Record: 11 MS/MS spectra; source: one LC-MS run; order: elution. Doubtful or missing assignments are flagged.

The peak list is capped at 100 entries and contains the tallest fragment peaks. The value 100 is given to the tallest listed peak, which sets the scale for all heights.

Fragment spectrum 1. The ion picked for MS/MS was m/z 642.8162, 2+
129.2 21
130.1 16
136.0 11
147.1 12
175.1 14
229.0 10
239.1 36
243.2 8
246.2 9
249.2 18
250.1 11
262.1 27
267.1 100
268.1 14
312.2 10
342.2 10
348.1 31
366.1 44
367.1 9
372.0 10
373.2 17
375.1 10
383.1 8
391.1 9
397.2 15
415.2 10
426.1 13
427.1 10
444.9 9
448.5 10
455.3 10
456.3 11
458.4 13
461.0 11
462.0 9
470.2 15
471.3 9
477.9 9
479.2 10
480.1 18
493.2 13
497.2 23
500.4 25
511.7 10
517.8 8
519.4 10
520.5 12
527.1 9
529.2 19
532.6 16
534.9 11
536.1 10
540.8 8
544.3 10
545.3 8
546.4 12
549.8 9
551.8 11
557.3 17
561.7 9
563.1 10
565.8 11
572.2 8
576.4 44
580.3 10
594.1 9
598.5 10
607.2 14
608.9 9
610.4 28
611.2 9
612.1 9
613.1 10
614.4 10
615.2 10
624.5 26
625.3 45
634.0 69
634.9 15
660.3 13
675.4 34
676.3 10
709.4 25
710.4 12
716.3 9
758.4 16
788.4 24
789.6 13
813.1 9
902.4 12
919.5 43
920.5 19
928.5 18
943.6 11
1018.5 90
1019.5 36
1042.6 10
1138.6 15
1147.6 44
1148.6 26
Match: HEVMIVGQEDK
Estimated probability: 0.99
Chemical formula: C54H89N15O19S
Monoisotopic mass: 1283.6180 Da
Source protein: 4-hydroxy-tetrahydrodipicolinate reductase (dapB, B8I6K9)
Fragment assignments:
* 267.1 = b2
* 1018.5 = y9
* 634.0 = prec-H2O^2
* 576.4 = y5
* 1147.6 = y10
* 366.1 = b3
* 919.5 = y8
* 239.1 = a2
* 1019.5 = y9 iso1
* 675.4 = y6
* 348.1 = b3-H2O
* 610.4 = b5
* 262.1 = y2
* 1148.6 = y10 iso1
* 709.4 = b6
* 788.4 = y7
* 497.2 = b4
* 920.5 = y8 iso1
* 249.2 = b2-H2O
* 373.2 = y3-H2O
* 1138.6 = b10
* 789.6 = y7 iso1
* 147.1 = y1
* 710.4 = b6 iso1
* 902.4 = y8-NH3
* 519.4 = y4
* 676.3 = y6 iso1
* 479.2 = b4-H2O
* 391.1 = y3
* 611.2 = b5 iso1
* 367.1 = b3 iso1

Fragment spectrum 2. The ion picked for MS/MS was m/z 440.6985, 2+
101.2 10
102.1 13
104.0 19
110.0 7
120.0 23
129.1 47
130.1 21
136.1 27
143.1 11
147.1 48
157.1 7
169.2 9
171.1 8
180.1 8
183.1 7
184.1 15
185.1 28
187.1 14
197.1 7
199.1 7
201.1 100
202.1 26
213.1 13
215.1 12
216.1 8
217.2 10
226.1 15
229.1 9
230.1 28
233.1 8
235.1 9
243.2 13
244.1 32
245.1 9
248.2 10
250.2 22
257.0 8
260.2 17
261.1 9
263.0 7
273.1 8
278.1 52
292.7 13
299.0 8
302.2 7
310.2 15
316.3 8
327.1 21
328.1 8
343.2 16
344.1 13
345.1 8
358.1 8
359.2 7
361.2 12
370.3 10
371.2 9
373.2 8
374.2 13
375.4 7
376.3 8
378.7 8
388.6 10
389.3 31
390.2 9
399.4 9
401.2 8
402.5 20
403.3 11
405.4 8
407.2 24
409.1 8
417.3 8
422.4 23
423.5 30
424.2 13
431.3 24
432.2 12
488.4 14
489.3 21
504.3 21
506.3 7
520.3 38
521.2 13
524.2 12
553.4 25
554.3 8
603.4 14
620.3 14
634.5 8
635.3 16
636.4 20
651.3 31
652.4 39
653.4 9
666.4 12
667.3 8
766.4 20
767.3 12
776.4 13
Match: NDMLEMK
Estimated probability: 0.99
Chemical formula: C35H61N9O13S2
Monoisotopic mass: 879.3830 Da
Source protein: Uncharacterized protein (Ccel_3046, B8I126)
Fragment assignments:
* 278.1 = y2
* 147.1 = y1
* 129.1 = y1-H2O
* 520.3 = y4
* 651.3 = y5
* 230.1 = b2
* 407.2 = y3
* 766.4 = y6
* 104.0 = M immonium
* 260.2 = y2-H2O
* 343.2 = b3-H2O
* 603.4 = b5
* 213.1 = b2-NH3
* 521.2 = y4 iso1
* 767.3 = y6 iso1
* 361.2 = b3

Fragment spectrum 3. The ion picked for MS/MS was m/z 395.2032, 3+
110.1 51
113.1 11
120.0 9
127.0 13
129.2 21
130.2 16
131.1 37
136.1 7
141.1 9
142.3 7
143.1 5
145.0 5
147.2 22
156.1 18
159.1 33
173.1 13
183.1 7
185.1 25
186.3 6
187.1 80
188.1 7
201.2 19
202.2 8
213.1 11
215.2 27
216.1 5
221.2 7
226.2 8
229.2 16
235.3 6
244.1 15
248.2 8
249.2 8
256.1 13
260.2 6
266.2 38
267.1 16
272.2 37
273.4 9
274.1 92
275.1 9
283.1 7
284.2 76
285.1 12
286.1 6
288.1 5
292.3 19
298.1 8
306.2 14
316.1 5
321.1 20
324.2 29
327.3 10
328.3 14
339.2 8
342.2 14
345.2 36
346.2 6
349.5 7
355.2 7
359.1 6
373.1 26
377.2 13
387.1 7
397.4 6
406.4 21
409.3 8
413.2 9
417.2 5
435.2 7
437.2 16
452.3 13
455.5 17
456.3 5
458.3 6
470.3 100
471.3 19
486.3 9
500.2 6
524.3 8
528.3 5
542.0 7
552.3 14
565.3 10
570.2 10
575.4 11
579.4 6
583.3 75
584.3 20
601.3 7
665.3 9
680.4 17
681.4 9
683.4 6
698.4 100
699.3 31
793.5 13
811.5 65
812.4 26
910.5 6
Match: TGDVLDLGEHK
Estimated probability: 0.99
Chemical formula: C50H82N14O19
Monoisotopic mass: 1182.5881 Da
Source protein: Beta-lactamase domain protein (Ccel_0321, B8I5P1)
Fragment assignments:
* 470.3 = y4
* 698.4 = y6
* 274.1 = b3
* 187.1 = b4^2
* 284.2 = y2
* 583.3 = y5
* 811.5 = y7
* 110.1 = H immonium
* 266.2 = y2-H2O
* 131.1 = a2
* 345.2 = a4
* 159.1 = b2
* 699.3 = y6 iso1
* 373.1 = b4
* 812.4 = y7 iso1
* 147.2 = y1
* 406.4 = y7^2
* 129.2 = y1-H2O
* 584.3 = y5 iso1
* 471.3 = y4 iso1
* 292.3 = y5^2 or b6-H2O^2
* 452.3 = y4-H2O
* 256.1 = b3-H2O
* 413.2 = y3
* 486.3 = b5
* 355.2 = b4-H2O
* 542.0 = y10^2
* 601.3 = b6
* 910.5 = y8

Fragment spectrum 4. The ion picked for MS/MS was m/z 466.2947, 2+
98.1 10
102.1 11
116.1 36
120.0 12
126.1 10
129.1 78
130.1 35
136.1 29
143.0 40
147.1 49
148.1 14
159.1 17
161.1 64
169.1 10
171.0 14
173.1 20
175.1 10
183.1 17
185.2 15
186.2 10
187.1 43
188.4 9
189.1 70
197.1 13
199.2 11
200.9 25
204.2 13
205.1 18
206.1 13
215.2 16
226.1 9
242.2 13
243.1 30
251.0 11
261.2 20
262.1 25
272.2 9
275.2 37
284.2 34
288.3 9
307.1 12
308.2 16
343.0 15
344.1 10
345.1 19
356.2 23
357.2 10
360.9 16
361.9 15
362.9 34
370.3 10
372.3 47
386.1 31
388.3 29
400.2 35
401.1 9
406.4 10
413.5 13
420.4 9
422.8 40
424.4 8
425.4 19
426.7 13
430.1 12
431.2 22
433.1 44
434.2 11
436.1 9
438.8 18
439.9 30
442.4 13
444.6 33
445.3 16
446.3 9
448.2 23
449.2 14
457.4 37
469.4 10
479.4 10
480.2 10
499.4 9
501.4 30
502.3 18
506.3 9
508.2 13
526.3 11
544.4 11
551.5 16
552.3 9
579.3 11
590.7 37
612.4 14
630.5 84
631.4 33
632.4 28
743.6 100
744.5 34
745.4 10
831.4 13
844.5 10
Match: LTELSLKK
Estimated probability: 0.90
Chemical formula: C42H78N10O13
Monoisotopic mass: 930.5750 Da
Source protein: FlgN family protein (Ccel_0107, B8I4E1)
Fragment assignments:
* 129.1 = y1-H2O
* 147.1 = y1
* 187.1 = a2
* 275.2 = y2
* 388.3 = y3
* 215.2 = b2
* 197.1 = b2-H2O
* 544.4 = b5
* 526.3 = b5-H2O
* 370.3 = y3-H2O

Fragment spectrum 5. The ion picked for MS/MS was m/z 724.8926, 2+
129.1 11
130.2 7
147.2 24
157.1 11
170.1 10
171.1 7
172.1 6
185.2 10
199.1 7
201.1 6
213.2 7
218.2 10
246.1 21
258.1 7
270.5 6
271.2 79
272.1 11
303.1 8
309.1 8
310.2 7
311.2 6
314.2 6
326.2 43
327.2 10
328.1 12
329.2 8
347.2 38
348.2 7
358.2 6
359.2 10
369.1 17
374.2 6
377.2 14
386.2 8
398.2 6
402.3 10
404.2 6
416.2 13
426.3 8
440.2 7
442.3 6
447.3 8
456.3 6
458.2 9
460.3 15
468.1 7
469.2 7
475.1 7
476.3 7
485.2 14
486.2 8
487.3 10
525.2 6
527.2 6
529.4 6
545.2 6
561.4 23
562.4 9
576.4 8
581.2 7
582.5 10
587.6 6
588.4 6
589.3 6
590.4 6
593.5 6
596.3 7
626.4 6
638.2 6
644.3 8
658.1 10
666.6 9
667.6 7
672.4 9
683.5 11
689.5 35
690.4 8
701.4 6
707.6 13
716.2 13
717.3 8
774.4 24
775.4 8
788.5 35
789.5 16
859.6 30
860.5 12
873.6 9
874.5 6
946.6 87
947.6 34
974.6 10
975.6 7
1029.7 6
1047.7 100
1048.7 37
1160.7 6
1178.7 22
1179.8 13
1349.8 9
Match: VGNMTSAVQTITVK
Estimated probability: 0.99
Chemical formula: C61H109N17O21S
Monoisotopic mass: 1447.7705 Da
Source protein: Type 3a cellulose-binding domain protein (Ccel_1491, B8I218)
Fragment assignments:
* 1047.7 = y10
* 946.6 = y9
* 271.2 = b3
* 347.2 = y3
* 1048.7 = y10 iso1
* 689.5 = y6
* 788.5 = y7
* 947.6 = y9 iso1
* 859.6 = y8
* 147.2 = y1
* 561.4 = y5
* 1178.7 = y11
* 246.1 = y2
* 789.5 = y7 iso1
* 460.3 = y4
* 485.2 = b5-H2O
* 716.2 = prec-H2O^2
* 1179.8 = y11 iso1
* 860.5 = y8 iso1
* 157.1 = b2
* 129.1 = a2 or y1-H2O
* 402.3 = b4
* 672.4 = y6-NH3
* 1349.8 = y13
* 562.4 = y5 iso1
* 644.3 = b7-NH3
* 690.4 = y6 iso1
* 1029.7 = y10-H2O
* 374.2 = a4
* 1160.7 = y11-H2O
* 442.3 = y4-H2O

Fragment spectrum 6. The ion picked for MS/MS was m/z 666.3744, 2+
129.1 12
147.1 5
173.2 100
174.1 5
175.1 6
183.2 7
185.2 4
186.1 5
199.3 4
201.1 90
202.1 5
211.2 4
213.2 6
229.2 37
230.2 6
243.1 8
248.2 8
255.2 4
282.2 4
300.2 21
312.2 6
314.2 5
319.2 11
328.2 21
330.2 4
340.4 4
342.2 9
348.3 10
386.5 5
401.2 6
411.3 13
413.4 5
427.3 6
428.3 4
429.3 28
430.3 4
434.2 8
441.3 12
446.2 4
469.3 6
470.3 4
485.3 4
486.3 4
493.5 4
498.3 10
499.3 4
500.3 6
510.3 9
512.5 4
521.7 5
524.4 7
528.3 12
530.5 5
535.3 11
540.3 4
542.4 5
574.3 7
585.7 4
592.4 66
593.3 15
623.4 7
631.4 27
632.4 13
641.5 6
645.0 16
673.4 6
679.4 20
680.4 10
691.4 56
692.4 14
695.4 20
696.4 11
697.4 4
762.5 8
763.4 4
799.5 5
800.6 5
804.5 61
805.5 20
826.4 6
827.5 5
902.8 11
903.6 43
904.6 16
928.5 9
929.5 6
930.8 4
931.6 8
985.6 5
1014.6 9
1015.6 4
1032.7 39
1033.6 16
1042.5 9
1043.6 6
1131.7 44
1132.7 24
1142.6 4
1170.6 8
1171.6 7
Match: TVVEVLVGTDATK
Estimated probability: 0.99
Chemical formula: C58H102N14O21
Monoisotopic mass: 1330.7344 Da
Source protein: SLH domain-containing protein (Ccel_3398, B8I1Q1)
Fragment assignments:
* 173.2 = a2
* 201.1 = b2
* 592.4 = y6
* 804.5 = y8
* 691.4 = y7
* 1131.7 = y11
* 903.6 = y9
* 1032.7 = y10
* 429.3 = b4
* 1132.7 = y11 iso1
* 300.2 = b3
* 805.5 = y8 iso1
* 904.6 = y9 iso1
* 1033.6 = y10 iso1
* 593.3 = y6 iso1
* 692.4 = y7 iso1
* 411.3 = b4-H2O
* 129.1 = y1-H2O
* 528.3 = b5
* 319.2 = y3
* 535.3 = y5
* 510.3 = b5-H2O
* 1014.6 = y10-H2O
* 248.2 = y2
* 434.2 = y4
* 183.2 = b2-H2O
* 574.3 = y6-H2O
* 623.4 = b6-H2O
* 673.4 = y7-H2O
* 641.5 = b6
* 401.2 = a4
* 500.3 = a5
* 985.6 = a10
* 147.1 = y1
* 282.2 = b3-H2O
* 430.3 = b4 iso1

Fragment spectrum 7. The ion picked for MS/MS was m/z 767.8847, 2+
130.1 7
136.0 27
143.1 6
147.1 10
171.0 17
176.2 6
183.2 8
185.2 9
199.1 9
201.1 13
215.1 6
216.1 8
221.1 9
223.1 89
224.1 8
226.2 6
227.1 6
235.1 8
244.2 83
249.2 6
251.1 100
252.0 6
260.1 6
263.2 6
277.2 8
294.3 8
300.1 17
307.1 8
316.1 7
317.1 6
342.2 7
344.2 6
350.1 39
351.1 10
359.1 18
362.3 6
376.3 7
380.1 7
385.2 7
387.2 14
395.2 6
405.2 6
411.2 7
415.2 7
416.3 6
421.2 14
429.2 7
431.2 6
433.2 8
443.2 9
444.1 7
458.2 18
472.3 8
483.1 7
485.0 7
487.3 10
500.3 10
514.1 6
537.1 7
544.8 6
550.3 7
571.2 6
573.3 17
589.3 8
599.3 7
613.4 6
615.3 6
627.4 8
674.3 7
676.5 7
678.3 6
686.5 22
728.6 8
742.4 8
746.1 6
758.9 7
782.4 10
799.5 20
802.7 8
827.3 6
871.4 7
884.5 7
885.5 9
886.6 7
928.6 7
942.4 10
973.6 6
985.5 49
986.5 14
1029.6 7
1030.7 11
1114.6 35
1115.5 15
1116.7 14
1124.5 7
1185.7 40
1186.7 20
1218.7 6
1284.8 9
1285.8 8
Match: SYVAEGEIIDVDPK
Estimated probability: 0.99
Chemical formula: C68H107N15O25
Monoisotopic mass: 1533.7563 Da
Source protein: L-fucose isomerase-like protein (Ccel_3469, B8I294)
Fragment assignments:
* 251.1 = b2
* 223.1 = a2
* 244.2 = y2
* 985.5 = y9
* 1185.7 = y11
* 350.1 = b3
* 1114.6 = y10
* 136.0 = Y immonium
* 686.5 = y6
* 1186.7 = y11 iso1
* 799.5 = y7
* 359.1 = y3
* 458.2 = y4
* 573.3 = y5
* 1115.5 = y10 iso1
* 421.2 = b4
* 986.5 = y9 iso1
* 782.4 = y7-NH3
* 147.1 = y1
* 351.1 = b3 iso1
* 1284.8 = y12
* 1285.8 = y12 iso1
* 589.3 = b6-H2O
* 550.3 = b5
* 342.2 = y3-NH3
* 758.9 = prec-H2O^2
* 130.1 = y1-NH3
* 928.6 = y8
* 226.2 = y2-H2O

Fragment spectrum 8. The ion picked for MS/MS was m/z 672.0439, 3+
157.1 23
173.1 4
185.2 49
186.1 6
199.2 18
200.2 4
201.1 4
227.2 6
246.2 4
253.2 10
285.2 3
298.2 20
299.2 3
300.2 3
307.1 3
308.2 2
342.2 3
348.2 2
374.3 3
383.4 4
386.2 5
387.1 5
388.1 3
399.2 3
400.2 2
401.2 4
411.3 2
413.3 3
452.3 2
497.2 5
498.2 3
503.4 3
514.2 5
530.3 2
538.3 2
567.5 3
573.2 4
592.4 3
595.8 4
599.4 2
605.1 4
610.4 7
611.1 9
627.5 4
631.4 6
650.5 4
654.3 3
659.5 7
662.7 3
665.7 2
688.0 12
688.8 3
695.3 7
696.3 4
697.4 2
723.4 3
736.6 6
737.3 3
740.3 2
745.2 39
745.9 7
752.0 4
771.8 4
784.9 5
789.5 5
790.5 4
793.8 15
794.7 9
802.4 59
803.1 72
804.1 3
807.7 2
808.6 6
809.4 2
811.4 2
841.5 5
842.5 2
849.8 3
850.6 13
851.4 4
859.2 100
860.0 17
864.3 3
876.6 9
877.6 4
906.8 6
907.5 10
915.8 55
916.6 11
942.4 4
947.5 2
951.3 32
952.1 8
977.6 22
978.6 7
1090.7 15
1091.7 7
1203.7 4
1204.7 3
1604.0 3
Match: IAIIDNGNLLTSGTKEQVK
Estimated probability: 0.99
Chemical formula: C87H152N24O30
Monoisotopic mass: 2013.1106 Da
Source protein: ABC transporter related (Ccel_0966, B8I968)
Fragment assignments:
* 859.2 = y16^2
* 802.4 = y15^2
* 915.8 = y17^2
* 185.2 = b2
* 745.2 = y14^2
* 951.3 = y18^2
* 157.1 = a2
* 977.6 = y9
* 298.2 = b3
* 1090.7 = y10
* 793.8 = y15-H2O^2 or y15-NH3^2
* 688.0 = y13^2
* 876.6 = y8
* 611.1 = y17^3
* 1091.7 = y10 iso1
* 659.5 = y12^2
* 978.6 = y9 iso1
* 631.4 = y5
* 789.5 = y7
* 1203.7 = y11
* 877.6 = y8 iso1
* 246.2 = y2
* 503.4 = y4
* 1204.7 = y11 iso1
* 374.3 = y3
* 1604.0 = y15
* 411.3 = b4

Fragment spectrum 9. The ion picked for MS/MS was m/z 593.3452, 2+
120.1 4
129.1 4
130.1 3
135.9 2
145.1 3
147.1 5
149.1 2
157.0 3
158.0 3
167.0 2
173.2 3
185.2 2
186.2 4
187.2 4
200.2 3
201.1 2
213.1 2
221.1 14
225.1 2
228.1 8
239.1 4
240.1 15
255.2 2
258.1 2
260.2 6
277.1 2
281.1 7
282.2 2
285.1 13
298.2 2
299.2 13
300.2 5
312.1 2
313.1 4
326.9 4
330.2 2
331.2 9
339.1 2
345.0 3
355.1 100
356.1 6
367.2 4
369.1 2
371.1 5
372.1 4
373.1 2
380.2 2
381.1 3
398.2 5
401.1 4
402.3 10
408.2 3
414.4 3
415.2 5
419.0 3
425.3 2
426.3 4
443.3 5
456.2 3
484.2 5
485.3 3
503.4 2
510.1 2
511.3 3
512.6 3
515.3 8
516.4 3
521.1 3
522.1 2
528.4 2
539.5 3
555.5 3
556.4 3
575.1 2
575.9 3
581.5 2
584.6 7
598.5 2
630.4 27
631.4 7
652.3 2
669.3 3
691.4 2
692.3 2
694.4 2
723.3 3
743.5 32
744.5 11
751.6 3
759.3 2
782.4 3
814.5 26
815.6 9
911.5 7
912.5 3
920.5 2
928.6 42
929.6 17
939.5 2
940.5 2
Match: KVVEVDLQQK
Estimated probability: 0.75
Fragment assignments:
* 299.2 = a3
* 228.1 = b2
* 911.5 = b8
* 147.1 = y1
* 555.5 = b5
* 200.2 = a2
* 912.5 = b8 iso1

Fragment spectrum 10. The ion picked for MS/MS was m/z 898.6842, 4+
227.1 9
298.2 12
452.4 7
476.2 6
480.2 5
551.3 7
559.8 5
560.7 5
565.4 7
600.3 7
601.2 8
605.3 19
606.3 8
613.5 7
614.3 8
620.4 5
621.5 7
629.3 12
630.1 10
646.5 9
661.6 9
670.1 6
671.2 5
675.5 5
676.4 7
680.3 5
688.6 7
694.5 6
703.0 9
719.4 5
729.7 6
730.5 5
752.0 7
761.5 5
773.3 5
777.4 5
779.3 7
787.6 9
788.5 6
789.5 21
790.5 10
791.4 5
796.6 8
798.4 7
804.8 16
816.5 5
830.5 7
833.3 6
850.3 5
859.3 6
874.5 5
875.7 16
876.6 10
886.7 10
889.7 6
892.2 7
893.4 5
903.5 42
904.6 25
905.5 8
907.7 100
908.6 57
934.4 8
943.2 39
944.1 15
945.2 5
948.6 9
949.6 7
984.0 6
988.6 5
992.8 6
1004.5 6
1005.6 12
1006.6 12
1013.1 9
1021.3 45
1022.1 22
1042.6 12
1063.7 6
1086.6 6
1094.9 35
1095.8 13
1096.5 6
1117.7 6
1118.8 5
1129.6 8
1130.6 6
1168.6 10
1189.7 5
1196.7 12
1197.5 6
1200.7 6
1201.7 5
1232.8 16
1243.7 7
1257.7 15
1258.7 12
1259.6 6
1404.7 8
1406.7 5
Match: DGRLYAINPEAGFFGVAPGTSLDSNPNAM(ox)HSIEK
Estimated probability: 0.98
Chemical formula: C157H239N43O52S
Monoisotopic mass: 3590.7100 Da
Source protein: Phosphoenolpyruvate carboxykinase [GTP] (pckG, B8I519)
Fragment assignments:
* 907.7 = y17^2
* 1021.3 = y20^2
* 903.5 = b8
* 943.2 = y18^2
* 1094.9 = y21^2
* 904.6 = b8 iso1
* 789.5 = b7
* 605.3 = b5
* 1257.7 = b12
* 1196.7 = y23^2
* 1258.7 = b12 iso1
* 629.3 = b12^2 or y18^3
* 1042.6 = y9
* 790.5 = b7 iso1
* 703.0 = b13^2
* 606.3 = b5 iso1
* 1129.6 = b10
* 1404.7 = b13
* 565.4 = b10^2
* 1243.7 = y11
* 830.5 = y15^2
* 676.4 = b6
* 1200.7 = b11
* 1130.6 = b10 iso1
* 1117.7 = b22^2
* 1201.7 = b11 iso1

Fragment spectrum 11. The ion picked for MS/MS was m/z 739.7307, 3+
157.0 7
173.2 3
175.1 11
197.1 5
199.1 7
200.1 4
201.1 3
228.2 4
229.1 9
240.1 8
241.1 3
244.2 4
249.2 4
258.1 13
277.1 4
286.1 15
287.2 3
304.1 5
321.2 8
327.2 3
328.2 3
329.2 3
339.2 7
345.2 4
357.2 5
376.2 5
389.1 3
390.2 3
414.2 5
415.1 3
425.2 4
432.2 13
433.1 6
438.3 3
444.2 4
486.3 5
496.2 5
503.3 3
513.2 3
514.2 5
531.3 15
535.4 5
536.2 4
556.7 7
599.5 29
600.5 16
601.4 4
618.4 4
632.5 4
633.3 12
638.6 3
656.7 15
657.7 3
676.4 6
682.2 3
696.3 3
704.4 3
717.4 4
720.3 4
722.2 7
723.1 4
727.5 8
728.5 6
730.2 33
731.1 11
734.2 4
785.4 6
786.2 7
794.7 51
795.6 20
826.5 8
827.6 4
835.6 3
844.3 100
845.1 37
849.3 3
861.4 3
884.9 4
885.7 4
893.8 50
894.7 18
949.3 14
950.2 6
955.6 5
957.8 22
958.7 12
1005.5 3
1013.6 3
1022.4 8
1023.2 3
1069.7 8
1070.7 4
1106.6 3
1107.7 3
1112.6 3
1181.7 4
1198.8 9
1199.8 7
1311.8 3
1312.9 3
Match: SSEQVVEFIENEVKPILTR
Estimated probability: 0.99
Chemical formula: C98H161N25O33
Monoisotopic mass: 2216.1689 Da
Source protein: Adenylosuccinate lyase (Ccel_0723, B8I7U5)
Fragment assignments:
* 844.3 = y14^2
* 794.7 = y13^2
* 893.8 = y15^2
* 730.2 = y12^2
* 599.5 = y5
* 957.8 = y16^2
* 656.7 = y11^2
* 286.1 = b3-H2O
* 531.3 = b5
* 432.2 = b4
* 175.1 = b2 or y1
* 1198.8 = y10
* 727.5 = y6
* 1069.7 = y9
* 1022.4 = y17^2 or b18^2
* 826.5 = y7
* 1199.8 = y10 iso1
* 955.6 = y8
* 535.4 = y9^2
* 414.2 = b4-H2O
* 304.1 = b3
* 514.2 = b5-NH3
* 827.6 = y7 iso1
* 1070.7 = y9 iso1
* 1311.8 = y11
* 1312.9 = y11 iso1
* 513.2 = b5-H2O

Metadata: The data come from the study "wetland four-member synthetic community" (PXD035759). Recorded for this sample: organism: Ruminiclostridium cellulolyticum + Desulfovibrio vulgaris + Methanospirillum hungatei + Methanosaeta concilii; strain: H10 + Hildenborough + JF-1 + GP6; material: cells (quad-culture cell pellet); medium: modified VM medium with 10 g/L cellulose. Proteins were digested with trypsin. Spectra were acquired by HCD fragmentation; the instrument was LTQ Orbitrap Elite. Low-resolution MS/MS; allow 0.5 m/z on fragment masses.